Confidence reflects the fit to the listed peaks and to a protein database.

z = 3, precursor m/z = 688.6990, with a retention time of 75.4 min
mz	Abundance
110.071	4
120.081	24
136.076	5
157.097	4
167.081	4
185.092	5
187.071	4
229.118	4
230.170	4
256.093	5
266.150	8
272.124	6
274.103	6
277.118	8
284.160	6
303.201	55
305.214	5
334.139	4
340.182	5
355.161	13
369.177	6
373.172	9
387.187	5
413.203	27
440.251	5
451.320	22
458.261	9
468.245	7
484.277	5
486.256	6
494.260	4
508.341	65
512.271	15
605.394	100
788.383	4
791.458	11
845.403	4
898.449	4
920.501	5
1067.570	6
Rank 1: VGDTIPSVEVFEGEPGK(tmtpro)
Posterior probability: 99%
Molecular formula: C86[13C]7H147N19[15N]2O31
Monoisotopic mass: 2063.0747 Da
Precursor error: +0.2 ppm
Backbone bonds with an ion: 11 of 16
Protein match: Peroxiredoxin-5, mitochondrial (Prdx5, Q9R063)
Matched peaks: 451.320 is y_1; 508.341 is y_2; 605.394 is y_3; 303.201 is y_3++; 791.458 is y_5; 920.501 is y_6; 1067.570 is y_7; 157.097 is b_2; 272.124 is b_3; 373.172 is b_4; 486.256 is b_5; 898.449 is b_9; 355.161 is b_4-H2O; 468.245 is b_5-H2O; 458.261 is a_5; 167.081 is PS-H2O internal; 185.092 is PS internal; 187.071 is EG internal; 229.118 is VE internal; 256.093 is GDT-H2O internal; 266.150 is PSV-H2O internal; 274.103 is GDT internal; 277.118 is FE internal; 284.160 is PSV internal; 334.139 is FEG internal; 387.187 is GDTI internal; 413.203 is PSVE internal; 512.271 is PSVEV internal; 120.081 is F immonium; 305.214 is intact tag

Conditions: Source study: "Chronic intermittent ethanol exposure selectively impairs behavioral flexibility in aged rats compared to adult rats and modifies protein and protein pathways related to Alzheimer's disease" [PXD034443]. The sample is from Rattus norvegicus. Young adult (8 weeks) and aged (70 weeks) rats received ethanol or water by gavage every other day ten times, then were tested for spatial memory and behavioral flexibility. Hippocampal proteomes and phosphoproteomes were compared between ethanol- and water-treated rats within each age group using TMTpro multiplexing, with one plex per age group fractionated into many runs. Sample conditions: material: hippocampus; time: aged (70 weeks old at start); tmt mix: ethanol gavage and water gavage rats; fraction: 11. Protein cleavage by trypsin. Acquisition instrument: Q Exactive HF.